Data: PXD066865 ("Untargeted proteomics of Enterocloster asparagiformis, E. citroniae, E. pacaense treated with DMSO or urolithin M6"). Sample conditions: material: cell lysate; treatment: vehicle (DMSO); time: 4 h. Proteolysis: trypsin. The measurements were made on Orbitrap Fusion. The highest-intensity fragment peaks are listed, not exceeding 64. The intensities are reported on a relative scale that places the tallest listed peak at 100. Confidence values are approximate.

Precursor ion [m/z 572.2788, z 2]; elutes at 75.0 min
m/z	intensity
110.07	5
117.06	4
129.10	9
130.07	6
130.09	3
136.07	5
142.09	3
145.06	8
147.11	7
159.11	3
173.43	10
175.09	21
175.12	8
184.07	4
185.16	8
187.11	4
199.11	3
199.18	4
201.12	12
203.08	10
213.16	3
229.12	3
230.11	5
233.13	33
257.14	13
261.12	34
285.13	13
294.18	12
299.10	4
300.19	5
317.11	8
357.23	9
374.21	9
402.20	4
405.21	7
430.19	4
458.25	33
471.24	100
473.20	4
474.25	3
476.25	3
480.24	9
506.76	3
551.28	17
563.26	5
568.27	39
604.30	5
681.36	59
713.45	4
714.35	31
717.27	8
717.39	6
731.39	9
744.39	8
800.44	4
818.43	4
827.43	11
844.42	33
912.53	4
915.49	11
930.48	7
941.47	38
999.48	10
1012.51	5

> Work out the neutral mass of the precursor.
With 1.00728 as the proton mass, (m/z − 1.00728) × 2 = 1142.543 Da.

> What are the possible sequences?
MAPYIYTER
ID confidence: 99%

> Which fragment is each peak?
immonium Y at 136.07, a2+ at 175.09, y1+ at 175.12, b2+ at 203.08, internal PY-CO at 233.13, internal PY at 261.12, internal PYI at 374.21, y3+ at 405.21, y7++ at 471.24, y8++ at 506.76, y4+ at 568.27, y5+ at 681.36, y6+ at 844.42, y7+ at 941.47, y8+ at 1012.51

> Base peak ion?
m/z 471.24 is identified as y7++, representing the last 7 residues (PYIYTER), charge 2+.

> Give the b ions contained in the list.
b2.